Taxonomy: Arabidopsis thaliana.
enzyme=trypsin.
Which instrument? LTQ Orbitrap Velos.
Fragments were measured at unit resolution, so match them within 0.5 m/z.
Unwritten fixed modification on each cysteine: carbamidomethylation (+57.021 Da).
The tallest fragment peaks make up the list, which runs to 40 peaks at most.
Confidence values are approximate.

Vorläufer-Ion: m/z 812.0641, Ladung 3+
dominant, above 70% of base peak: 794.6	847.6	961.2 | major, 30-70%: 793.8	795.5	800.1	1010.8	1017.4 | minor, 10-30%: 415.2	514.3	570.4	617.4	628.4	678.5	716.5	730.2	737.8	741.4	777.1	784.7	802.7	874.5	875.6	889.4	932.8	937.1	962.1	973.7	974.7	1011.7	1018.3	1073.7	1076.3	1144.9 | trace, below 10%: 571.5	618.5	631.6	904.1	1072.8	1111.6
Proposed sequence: [+27.9949]-SLWVGGIGPNVSKDDLEEEFSK (doubtful)
Measured neutral mass: 2433.170 Da
Fragment assignments: 961.2 = y18++ | 847.6 = y15++ | 1010.8 = y19++ | 932.8 = y17++ | 628.4 = b6 | 741.4 = b7 | 415.2 = b3 | 1144.9 = b21++ | 514.3 = b4 | 904.1 = y16++ | 1111.6 = y9